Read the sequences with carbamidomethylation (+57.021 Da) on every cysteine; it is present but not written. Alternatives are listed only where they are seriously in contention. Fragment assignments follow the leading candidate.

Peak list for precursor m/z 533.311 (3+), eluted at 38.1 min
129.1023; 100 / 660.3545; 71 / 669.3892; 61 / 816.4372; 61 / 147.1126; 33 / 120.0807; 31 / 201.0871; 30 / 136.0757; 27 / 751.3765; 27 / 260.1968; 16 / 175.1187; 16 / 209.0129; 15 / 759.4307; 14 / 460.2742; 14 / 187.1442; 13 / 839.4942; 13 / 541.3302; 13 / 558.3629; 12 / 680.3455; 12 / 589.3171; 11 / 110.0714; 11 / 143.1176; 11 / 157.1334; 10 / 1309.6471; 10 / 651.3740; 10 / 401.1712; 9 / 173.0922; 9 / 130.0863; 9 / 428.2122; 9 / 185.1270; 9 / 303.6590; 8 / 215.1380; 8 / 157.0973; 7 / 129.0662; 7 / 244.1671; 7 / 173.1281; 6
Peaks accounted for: y1 = 147.1126, y2 = 260.1968, y4 = 460.2742, y5 = 589.3171, y6 = 660.3545, y7 = 759.4307, y8 = 816.4372, b5 = 541.3302, b6 = 669.3892, b8 = 839.4942, y1-18 = 129.1023, y1-17 = 130.0863, b6-18 = 651.3740, internal GV = 157.0973, internal AE-28 = 173.0922, internal AE = 201.0871, internal VAEQ = 428.2122
Leading candidate: KIVAEQLGVAEAEIK
Reliability: 0.99
Modified residues: none; Chemical formula: C71H124N18O23; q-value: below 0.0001; Precursor neutral mass: 1596.911 Da; Residues the ladder does not order: K1-E5, A12-E13

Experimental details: Sample organism: Burkholderia sp. H5.7(2011). Experimental condition: strain: SRS-46; genome: SAMN08567954; material: cells; treatment: uranyl nitrate; dose: 1000 µM uranium; time: 1 day; medium: 4 M medium with 0.04% yeast extract. For digestion, trypsin was used. Run on Q Exactive.